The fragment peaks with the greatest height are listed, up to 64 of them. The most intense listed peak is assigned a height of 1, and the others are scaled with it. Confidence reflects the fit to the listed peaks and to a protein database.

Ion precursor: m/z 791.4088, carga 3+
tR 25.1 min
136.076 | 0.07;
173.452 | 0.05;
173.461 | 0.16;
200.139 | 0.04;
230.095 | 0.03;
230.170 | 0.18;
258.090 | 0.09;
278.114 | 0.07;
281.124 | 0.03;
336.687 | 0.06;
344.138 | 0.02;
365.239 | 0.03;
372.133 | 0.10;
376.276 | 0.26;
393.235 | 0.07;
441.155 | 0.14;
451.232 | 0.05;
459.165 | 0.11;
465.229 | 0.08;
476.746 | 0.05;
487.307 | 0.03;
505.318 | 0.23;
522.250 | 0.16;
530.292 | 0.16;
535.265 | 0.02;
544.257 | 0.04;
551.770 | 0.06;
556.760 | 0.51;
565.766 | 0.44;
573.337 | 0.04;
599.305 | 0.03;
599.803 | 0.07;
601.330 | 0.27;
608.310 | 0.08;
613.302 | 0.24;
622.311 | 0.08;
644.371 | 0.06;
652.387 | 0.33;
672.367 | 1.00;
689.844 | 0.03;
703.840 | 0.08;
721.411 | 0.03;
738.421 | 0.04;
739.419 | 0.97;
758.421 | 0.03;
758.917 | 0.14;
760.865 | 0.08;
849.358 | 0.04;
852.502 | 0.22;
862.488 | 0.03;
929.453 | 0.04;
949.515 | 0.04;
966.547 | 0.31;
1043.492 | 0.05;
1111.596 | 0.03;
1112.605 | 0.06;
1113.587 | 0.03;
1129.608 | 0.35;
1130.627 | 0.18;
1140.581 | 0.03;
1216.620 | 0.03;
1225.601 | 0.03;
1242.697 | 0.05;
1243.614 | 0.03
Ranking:
1. (tmt)-YHAAPC(cam)NSIYNISFEK(tmt) (confidence 99%)
Mods: a TMT 6/10/11-plex tag on the N-terminus, carbamidomethylation on C6 and a TMT 6/10/11-plex tag on K16 | Elemental formula: C102[13C]8H164N24[15N]2O30S | Calculated mass: 2371.2036 Da | Precursor error: +0.4 ppm | Share of listed intensity explained: 82% | Cleavages seen: 14 of 15 | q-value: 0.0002 | Species: Homo sapiens | Precursor neutral mass: 2371.205 Da | Residues the ladder does not order: P5-C6
Peak assignments: y1 (376.276), y2 (505.318), y3 (652.387), y4 (739.419), y5 (852.502), y6 (966.547), y7 (1129.608), y8 (1242.697), b1 (393.235), b2 (530.292), b3 (601.330), b4 (672.367), b4^2+ (336.687), b6 (929.453), b6^2+ (465.229), b7 (1043.492), b7^2+ (522.250), b8^2+ (565.766), b9 (1243.614), b9^2+ (622.311), b10^2+ (703.840), b11^2+ (760.865), y2-18 (487.307), y4-18 (721.411), y6-17 (949.515), y7-18 (1111.596), b8-18^2+ (556.760), b9-18 (1225.601), b9-18^2+ (613.302), a1 (365.239), a3 (573.337), a4 (644.371), int(PC(cam)-28) (230.095), int(PC(cam)) (258.090), int(YN) (278.114), int(PC(cam)N) (372.133), int(PC(cam)NS) (459.165), immonium Y (136.076), tag ion (230.170)

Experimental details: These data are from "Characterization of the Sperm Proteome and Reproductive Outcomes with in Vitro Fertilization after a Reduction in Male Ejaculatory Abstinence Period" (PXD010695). The sample originates from Homo sapiens. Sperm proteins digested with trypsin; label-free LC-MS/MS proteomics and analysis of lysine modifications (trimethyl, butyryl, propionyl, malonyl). Sample conditions: material: sperm from semen; clinical group: normal. Protease: trypsin. Precursors were fragmented using HCD; instrument: Orbitrap Fusion.